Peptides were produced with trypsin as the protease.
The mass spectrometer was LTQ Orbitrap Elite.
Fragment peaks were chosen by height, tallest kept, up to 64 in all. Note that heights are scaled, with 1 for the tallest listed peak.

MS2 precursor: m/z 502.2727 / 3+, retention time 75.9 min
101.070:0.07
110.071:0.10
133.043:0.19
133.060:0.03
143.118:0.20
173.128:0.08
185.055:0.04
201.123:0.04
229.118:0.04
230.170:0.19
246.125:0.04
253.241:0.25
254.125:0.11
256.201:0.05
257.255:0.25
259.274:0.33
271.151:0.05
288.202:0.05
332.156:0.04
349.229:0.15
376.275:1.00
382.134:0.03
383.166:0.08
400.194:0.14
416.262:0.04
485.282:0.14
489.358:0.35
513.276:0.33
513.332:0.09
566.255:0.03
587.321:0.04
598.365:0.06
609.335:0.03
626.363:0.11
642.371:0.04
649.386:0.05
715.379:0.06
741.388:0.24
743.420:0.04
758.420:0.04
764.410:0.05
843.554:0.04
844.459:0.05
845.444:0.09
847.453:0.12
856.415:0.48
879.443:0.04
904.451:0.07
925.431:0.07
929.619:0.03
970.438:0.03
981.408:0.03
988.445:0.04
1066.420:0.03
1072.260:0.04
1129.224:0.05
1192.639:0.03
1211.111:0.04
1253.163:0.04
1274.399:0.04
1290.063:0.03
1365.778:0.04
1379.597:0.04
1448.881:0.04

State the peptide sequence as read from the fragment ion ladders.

The uncharged mass of the precursor at m/z 502.2727 (3+) is 1503.796 Da.

From the C-terminus, the y series, with water plus one proton (19.018) as its origin:
y1 376.275: +357.257 = K(+229.16)
y2 489.358: +113.083 = L/I
y3 649.386: +160.028 = C(+57.02)
y4 764.410: +115.024 = D
y5 879.443: +115.033 = D
From the final y ion to the full peptide (MH+): 625.36 = a gap, not read here

b ladder (N-terminus first), start = proton (1.007):
b2 271.151: +270.144 = tentatively N + R, order unknown
b3 400.194: +129.043 = E
b4 513.276: +113.082 = L/I
b5 626.363: +113.087 = L/I
b6 741.388: +115.025 = D
b7 856.415: +115.027 = D
Subtracting water and the last b ion from MH+: 630.38 = a gap, not read here

Combined: <gap 270.144>ELLDDC(cam)LK(tmt). These steps give only the mass of each gap. Mass does not tell L from I, so L stands for either.

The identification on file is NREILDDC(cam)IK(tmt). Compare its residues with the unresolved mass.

The gap of 270.144 is NR, calculated 270.144.
Its calculated mass is 1503.792 Da, and the precursor gives 1503.796.

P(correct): 99%
What each peak is: 376.275 = y1+ | 856.415 = b7+ | 489.358 = y2+ | 513.276 = b4+ | 741.388 = b6+ | 133.043 = imm. C(cam) | 230.170 = cleaved tag | 400.194 = b3+ | 485.282 = a4+ | 626.363 = b5+ | 254.125 = b2-NH3+ | 383.166 = b3-NH3+ | 598.365 = a5+ | 271.151 = b2+ | 764.410 = y4+ | 649.386 = y3+ | 229.118 = int(LD) | 201.123 = int(LD-CO) | 879.443 = y5+ | 609.335 = b5-NH3+